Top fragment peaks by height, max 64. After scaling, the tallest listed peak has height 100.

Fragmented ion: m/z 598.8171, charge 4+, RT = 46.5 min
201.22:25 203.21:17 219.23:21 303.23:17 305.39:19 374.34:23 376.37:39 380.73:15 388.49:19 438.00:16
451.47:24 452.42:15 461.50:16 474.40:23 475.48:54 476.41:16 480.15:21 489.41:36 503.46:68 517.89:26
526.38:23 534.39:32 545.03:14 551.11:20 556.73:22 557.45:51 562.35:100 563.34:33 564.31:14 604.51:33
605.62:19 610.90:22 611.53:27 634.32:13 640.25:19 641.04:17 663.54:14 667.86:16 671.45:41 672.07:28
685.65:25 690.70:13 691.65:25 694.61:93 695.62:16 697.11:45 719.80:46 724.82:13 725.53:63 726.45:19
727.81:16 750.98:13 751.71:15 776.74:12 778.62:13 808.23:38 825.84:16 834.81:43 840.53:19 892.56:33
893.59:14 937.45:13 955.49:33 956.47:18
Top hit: [+304.2054]-AIDSSNLK[+304.2054]DDYSTAQR (0.99)
Elemental formula: C87[13C]14H166N28[15N]2O36; Monoisotopic mass: 2391.2491 Da; Precursor mass error: -4.1 ppm; Bond coverage: 13 of 15; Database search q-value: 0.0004; Residues the ladder does not order: Q15-R16
Fragment annotation:
- 303.23: y2
- 374.34: y3
- 376.37: b1
- 461.50: a2
- 475.48: y4
- 476.41: y4 M+1
- 489.41: b2
- 562.35: y5
- 563.34: y5 M+1
- 604.51: b3
- 663.54: a4
- 694.61: y9^2
- 719.80: b8^2
- 725.53: y6
- 726.45: y6 M+1
- 750.98: y10^2
- 778.62: b5
- 808.23: y11^2
- 834.81: b10^2
- 840.53: y7
- 892.56: b6
- 893.59: b6 M+1
- 955.49: y8
- 956.47: y8 M+1

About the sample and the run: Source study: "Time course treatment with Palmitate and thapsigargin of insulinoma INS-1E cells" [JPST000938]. This sample is of Rattus rattus origin. Experimental condition: material: INS-1E insulinoma cells; strain: INS-1E. The peptides come from proteins digested with trypsin. Fragmentation by CID; spectra measured on LTQ Orbitrap Velos. Low-resolution MS/MS; allow 0.5 m/z on fragment masses.